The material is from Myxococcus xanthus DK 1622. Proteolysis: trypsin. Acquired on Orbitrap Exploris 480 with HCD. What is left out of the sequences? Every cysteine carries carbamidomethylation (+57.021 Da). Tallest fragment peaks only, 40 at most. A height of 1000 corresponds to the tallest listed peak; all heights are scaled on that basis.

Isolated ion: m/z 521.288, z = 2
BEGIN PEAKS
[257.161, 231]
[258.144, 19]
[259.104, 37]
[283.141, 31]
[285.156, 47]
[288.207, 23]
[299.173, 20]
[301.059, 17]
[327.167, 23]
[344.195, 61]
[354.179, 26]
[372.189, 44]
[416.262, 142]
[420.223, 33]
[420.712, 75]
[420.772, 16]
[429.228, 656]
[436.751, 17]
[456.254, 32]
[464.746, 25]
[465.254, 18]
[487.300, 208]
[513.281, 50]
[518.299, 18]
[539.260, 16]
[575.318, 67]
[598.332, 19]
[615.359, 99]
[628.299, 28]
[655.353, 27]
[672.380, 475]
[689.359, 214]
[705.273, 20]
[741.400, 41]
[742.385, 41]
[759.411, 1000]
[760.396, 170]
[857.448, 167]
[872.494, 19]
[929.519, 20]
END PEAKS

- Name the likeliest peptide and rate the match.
  LAPANGTLER
Match confidence: secure

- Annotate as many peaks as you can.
  PAN internal 283.141
APAN internal 354.179
y7-NH3++ 372.189
y8-H2O++ 420.223
y8-NH3++ 420.712
y8++ 429.228
y9++ 464.746
y4 518.299
y5 575.318
y6 689.359
y7-H2O 742.385
y7 760.396
y8 857.448